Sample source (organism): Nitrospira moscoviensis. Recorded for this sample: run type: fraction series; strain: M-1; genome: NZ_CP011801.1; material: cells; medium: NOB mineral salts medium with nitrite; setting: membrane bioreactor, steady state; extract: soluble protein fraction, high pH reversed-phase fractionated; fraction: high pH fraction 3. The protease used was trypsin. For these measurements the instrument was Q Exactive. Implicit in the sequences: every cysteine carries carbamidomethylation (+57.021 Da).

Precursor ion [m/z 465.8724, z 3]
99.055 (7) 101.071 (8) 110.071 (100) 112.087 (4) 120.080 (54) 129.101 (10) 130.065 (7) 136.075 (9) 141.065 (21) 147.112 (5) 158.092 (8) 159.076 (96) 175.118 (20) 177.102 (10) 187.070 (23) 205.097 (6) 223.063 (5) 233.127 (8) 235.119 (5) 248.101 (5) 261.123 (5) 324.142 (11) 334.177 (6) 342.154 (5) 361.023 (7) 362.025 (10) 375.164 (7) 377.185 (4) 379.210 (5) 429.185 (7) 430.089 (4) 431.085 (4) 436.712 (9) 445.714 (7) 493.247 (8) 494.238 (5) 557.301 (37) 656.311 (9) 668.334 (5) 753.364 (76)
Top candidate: DADGFHPYNFGR
Est. probability: 99%
Competing matches: nothing close
Chemical formula: C63H82N18O19 | Monoisotopic mass: 1394.6004 Da | Intensity explained: 73% | Bonds covered: 7 of 11 | From protein: Bifunctional protein FolD (folD, A0A0K2G8C4) | Location: 119-130 | Taxon: Nitrospira moscoviensis | Measured neutral mass: 1394.595 Da
Matched peaks:
  110.071 immonium H
  159.076 a2
  753.364 y6
  120.080 immonium F
  187.070 b2
  175.118 y1
  177.102 int GF-CO
  656.311 y5
  136.075 immonium Y
  233.127 int PY-CO
  493.247 y4
  158.092 y1-NH3
  445.714 y7^2+
  375.164 int PYN
  205.097 int GF
  342.154 int GFH
  261.123 int PY
  235.119 int HP
  379.210 y3
  377.185 y6^2+
  112.087 immonium R-NH3